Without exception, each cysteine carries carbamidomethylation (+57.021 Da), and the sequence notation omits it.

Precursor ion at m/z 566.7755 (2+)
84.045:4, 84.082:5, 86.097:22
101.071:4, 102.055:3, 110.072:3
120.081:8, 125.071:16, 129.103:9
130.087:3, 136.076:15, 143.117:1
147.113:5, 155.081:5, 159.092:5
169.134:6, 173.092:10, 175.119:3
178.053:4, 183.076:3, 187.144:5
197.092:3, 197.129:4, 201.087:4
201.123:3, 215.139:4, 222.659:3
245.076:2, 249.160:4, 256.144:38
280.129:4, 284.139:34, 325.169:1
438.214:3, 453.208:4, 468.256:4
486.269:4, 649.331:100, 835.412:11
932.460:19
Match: EAPWPVRDY (prob. 0.98)
Elemental formula: C53H73N13O15
Monoisotopic mass: 1131.5349 Da
Bonds covered: 4 of 8
Precursor neutral mass: 1131.536 Da
Termini: one end was not made by the enzyme
Residues the ladder does not order: E1-A2, P5-V6, R7-Y9
Ion assignments:
imm(E-H2O)	84.05
a1	102.06
imm(Y)	136.08
imm(W)	159.09
internal PV-CO	169.13
a2	173.09
b2-H2O	183.08
internal PV	197.13
b2	201.09
internal PW-CO	256.14
b3-H2O	280.13
internal PW	284.14
y5 2+	325.17
y3	453.21
internal PVRD	468.26
y5	649.33
y6	835.41
y7	932.46

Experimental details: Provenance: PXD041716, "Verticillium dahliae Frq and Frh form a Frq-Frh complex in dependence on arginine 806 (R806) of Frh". In terms of species, the sample is from Verticillium dahliae JR2. Sample conditions: strain: JR2; material: mycelium; medium: simulated xylem medium; time: 2 days; extract: GFP pull-down eluate. Proteolysis: trypsin. Spectrometer: Q Exactive HF. Fragment peaks have been charge-reduced to 1+ wherever their charge could be determined.